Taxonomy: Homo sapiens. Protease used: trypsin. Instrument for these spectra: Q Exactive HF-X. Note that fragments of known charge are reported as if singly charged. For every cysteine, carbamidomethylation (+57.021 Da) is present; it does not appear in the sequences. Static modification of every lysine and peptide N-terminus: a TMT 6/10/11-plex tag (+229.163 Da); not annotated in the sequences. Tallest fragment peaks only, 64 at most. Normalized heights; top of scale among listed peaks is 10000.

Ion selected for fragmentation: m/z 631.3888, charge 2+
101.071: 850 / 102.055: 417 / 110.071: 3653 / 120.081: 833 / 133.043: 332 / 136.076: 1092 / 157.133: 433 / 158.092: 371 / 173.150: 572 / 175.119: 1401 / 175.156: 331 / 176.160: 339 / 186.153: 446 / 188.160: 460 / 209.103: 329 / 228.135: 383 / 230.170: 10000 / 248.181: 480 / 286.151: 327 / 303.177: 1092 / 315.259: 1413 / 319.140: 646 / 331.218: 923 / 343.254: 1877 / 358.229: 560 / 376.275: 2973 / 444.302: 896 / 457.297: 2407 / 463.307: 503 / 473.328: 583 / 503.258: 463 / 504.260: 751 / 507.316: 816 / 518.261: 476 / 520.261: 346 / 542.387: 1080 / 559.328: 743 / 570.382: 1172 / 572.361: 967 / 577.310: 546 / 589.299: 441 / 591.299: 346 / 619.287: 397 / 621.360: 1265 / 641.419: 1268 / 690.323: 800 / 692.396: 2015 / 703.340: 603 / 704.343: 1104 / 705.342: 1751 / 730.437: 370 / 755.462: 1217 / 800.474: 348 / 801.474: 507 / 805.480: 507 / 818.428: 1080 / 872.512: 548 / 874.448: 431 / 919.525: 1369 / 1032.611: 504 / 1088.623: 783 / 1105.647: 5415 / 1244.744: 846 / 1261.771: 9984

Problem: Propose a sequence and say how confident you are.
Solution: LNIANMK 99%

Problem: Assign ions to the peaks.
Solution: [(230.170, "cleaved tag"), (1261.771, "precursor"), (376.275, "y1"), (457.297, "b2"), (692.396, "y4"), (343.254, "b1"), (315.259, "a1"), (919.525, "y6"), (641.419, "b4"), (621.360, "y3"), (755.462, "b5"), (570.382, "b3"), (542.387, "a3"), (507.316, "y2"), (805.480, "y5")]